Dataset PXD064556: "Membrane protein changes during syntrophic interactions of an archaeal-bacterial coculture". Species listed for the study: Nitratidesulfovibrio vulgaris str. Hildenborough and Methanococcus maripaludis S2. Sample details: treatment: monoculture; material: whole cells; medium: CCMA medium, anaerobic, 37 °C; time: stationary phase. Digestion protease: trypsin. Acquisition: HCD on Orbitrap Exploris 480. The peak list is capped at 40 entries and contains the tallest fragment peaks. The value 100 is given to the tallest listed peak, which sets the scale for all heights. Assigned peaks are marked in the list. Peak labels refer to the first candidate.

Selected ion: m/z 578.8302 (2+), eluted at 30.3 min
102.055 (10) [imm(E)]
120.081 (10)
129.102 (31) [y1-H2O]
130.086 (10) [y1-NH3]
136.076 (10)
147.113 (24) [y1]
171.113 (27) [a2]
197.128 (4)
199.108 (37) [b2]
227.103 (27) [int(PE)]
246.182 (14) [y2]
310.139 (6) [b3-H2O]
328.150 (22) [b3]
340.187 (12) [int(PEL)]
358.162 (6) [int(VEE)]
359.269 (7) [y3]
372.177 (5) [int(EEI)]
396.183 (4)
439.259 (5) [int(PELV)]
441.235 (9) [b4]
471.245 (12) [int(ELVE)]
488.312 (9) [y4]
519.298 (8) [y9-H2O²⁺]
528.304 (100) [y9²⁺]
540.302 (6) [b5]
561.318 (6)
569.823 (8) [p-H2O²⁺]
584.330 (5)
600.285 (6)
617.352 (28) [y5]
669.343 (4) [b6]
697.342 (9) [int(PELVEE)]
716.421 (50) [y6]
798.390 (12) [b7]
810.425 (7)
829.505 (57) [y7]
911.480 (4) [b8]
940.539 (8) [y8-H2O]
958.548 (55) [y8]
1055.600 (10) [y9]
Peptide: TPELVEEIVK 99%
PTMs: none; Molecular formula: C52H89N11O18; Bonds covered: 9 of 9; Protein: N5-carboxyaminoimidazole ribonucleotide mutase (purE, Q6M0I8); Location: 39-48; Protein's organism: Methanococcus maripaludis; Residues the ladder does not order: none